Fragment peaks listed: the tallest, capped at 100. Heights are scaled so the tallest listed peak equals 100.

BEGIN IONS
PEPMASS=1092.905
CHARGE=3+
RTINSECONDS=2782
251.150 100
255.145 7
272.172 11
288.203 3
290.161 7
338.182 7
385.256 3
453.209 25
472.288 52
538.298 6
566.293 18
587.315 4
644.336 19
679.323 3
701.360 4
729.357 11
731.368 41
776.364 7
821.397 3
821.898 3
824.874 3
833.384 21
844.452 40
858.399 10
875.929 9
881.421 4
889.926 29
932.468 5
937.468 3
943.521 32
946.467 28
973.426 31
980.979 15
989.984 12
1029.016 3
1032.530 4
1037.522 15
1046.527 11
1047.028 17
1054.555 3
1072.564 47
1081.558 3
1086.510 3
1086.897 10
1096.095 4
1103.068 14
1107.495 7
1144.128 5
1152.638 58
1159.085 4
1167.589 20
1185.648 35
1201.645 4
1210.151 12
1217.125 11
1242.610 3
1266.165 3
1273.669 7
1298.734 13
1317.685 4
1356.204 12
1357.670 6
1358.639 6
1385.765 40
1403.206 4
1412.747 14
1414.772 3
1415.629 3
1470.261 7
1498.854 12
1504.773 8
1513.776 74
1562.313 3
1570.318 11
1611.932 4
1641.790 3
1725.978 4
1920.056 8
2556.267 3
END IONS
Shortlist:
- HISDLYEDLRDGHNLISLLEVLSGDSLPR, confident
Modifications: none
Elemental formula: C143H230N40O48
Calculated monoisotopic mass: 3275.6786 Da
Share of listed intensity explained: 93%
Bond coverage: 26 of 28
Source protein: Plectin (PLEC, Q15149)
Residues: 199-227
Species: Homo sapiens
Measured neutral mass: 3275.693 Da
Identified fragments:
b2 251.150
y27 2+ 1513.776
y21 2+ 1152.638
y4 472.288
y10 1072.564
y7 731.368
y8 844.452
y13 1385.765
y11 1185.648
y9 943.521
b8 973.426
b15 2+ 889.926
b16 2+ 946.467
b4 453.209
b14 2+ 833.384
b20 2+ 1167.589
y6 644.336
b5 566.293
b18 2+ isotope 1047.028
b17-H2O 2+ 980.979
b18-H2O 2+ 1037.522
b19 2+ 1103.068
y25 2+ 1412.747
y12 1298.734
b17 2+ 989.984
y24 2+ 1356.204
y22 2+ 1210.151
y14 1498.854
b18 2+ 1046.527
y2 272.172
b6 729.357
b21 2+ 1217.125
y28 2+ 1570.318
b7 858.399
prec-H2O 3+ 1086.897
y27-H2O 2+ 1504.773
y18 1920.056
b13 2+ 776.364
b22 2+ 1273.669
b3 338.182
y26 2+ 1470.261
y2-NH3 255.145
a5 538.298
y21-NH3 2+ 1144.128
b15-NH3 2+ 881.421
y16 1725.978
b20-NH3 2+ 1159.085
b25 2+ 1403.206
y22-NH3 2+ 1201.645
y20 2+ 1096.095
a6 701.360
y5 587.315
y15 1611.932
b9 1086.510
b11 2+ 679.323
y23-NH3 2+ 1266.165
b16-H2O 2+ 937.468
y3 385.256
y10-H2O 1054.555
b10 1242.610
b14-NH3 2+ 824.874

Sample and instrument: The analysed material came from Homo sapiens. Sample conditions: material: protein complex of calmodulin and plectin actin-binding domain; treatment: cross-linking with DSS (disuccinimidyl suberate); method: LC-MS/MS, Q Exactive. Digestion: trypsin. Which fragmentation method? HCD.